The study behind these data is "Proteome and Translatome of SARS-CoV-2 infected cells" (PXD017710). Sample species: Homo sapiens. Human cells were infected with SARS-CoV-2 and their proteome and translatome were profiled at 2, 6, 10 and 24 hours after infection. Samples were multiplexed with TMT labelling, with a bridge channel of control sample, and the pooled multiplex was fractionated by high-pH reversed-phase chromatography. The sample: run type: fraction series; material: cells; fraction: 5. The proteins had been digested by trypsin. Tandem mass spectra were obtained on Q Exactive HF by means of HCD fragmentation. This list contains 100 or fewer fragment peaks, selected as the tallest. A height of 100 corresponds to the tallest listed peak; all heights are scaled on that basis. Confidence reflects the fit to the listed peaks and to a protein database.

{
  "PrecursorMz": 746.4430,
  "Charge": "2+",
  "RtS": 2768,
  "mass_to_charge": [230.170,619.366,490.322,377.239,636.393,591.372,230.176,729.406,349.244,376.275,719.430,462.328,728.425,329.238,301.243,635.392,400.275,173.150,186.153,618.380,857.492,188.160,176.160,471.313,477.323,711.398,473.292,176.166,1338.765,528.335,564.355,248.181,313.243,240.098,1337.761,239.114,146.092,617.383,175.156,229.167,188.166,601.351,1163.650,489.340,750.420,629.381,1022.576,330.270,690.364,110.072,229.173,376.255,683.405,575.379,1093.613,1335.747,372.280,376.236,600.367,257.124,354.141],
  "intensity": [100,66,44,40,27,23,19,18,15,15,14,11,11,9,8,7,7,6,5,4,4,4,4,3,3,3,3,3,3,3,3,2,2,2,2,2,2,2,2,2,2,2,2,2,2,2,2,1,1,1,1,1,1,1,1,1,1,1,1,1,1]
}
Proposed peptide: (tmt)-VAAGTLDASTK(tmt) (high, 90%)
Modified residues: a TMT 6/10/11-plex tag on the N-terminus and a TMT 6/10/11-plex tag on K11; Molecular formula: C59[13C]8H116N14[15N]2O21; Source protein: Condensin complex subunit 2 (NCAPH, Q15003); Location: 153-163; Order not fixed by the main ion series: none
Fragment matches: intact tag (230.170) | a(1) (301.243) | b(1) (329.238) | a(2) (372.280) | y(1) (376.275) | b(2) (400.275) | b(3) (471.313) | y(2) (477.323) | b(4) (528.335) | y(3) (564.355) | y(4)-H2O (617.383) | b(5) (629.381) | y(4) (635.392) | y(5) (750.420) | b(7) (857.492) | y(10) (1163.650)